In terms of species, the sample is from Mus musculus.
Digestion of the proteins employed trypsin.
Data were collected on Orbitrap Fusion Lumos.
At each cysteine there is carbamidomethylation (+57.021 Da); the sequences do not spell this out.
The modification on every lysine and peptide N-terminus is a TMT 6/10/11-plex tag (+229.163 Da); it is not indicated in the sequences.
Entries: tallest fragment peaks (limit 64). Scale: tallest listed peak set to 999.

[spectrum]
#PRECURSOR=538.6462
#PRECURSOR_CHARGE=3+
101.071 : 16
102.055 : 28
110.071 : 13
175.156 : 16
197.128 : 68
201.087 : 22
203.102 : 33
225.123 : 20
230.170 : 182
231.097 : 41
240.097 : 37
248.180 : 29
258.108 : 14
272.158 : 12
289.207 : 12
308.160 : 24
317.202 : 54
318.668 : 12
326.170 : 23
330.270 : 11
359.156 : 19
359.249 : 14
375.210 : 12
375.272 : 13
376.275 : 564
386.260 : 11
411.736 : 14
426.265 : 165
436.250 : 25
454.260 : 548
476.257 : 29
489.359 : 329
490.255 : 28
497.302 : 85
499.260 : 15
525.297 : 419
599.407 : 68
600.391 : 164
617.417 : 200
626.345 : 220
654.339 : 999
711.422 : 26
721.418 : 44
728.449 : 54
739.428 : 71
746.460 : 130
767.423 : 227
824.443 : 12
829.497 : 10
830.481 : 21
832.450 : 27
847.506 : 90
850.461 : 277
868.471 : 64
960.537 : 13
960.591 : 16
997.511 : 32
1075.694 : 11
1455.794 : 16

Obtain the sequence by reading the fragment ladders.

Charge 3+ and m/z 538.6462 put the neutral mass of the precursor at 1612.917 Da.

y series read C-terminus first; origin at water plus a proton (19.018):
y1 376.275: +357.257 = K(+229.16)
y2 489.359: +113.084 = L/I
y3 617.417: +128.058 = Q
y4 746.460: +129.043 = E
y5 847.506: +101.046 = T
y6 960.591: +113.085 = L/I
Interval from the last y ion to the full peptide (MH+): 653.33 = a gap, not read here

b series from the N-terminal end, starting value H+ (1.007):
b1 317.202: +316.195 = S with the terminal +229.16
b2 454.260: +137.058 = H
b3 525.297: +71.037 = A
b4 654.339: +129.042 = E
b5 767.423: +113.084 = L/I
b6 868.471: +101.048 = T
b7 997.511: +129.040 = E
Delta (MH+ - H2O - last b): 598.40 = a gap, not read here

The peptide comes out as SHAELTEQIK, calculated mass 1612.919 Da. These steps cannot tell L from I.

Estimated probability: 99%
Peak annotations:
imm. Q	101.07
imm. E	102.06
imm. H	110.07
int(AE)	201.09
int(TE-CO)	203.10
cleaved tag	230.17
int(TE)	231.10
int(EQ-H2O)	240.10
int(EQ)	258.11
a(1)	289.21
b(1)	317.20
b(4)-H2O 2+	318.67
int(TEQ)	359.16
y(1)-NH3	359.25
b(5)-H2O 2+	375.21
y(1)	376.28
a(2)	426.27
b(2)-H2O	436.25
b(2)	454.26
y(2)	489.36
b(7)-H2O 2+	490.26
a(3)	497.30
b(7) 2+	499.26
b(3)	525.30
y(3)-H2O	599.41
y(3)-NH3	600.39
y(3)	617.42
a(4)	626.35
b(4)	654.34
y(4)-H2O	728.45
a(5)	739.43
y(4)	746.46
b(5)	767.42
y(5)-H2O	829.50
y(5)-NH3	830.48
y(5)	847.51
b(6)-H2O	850.46
b(6)	868.47
y(6)	960.59
b(7)	997.51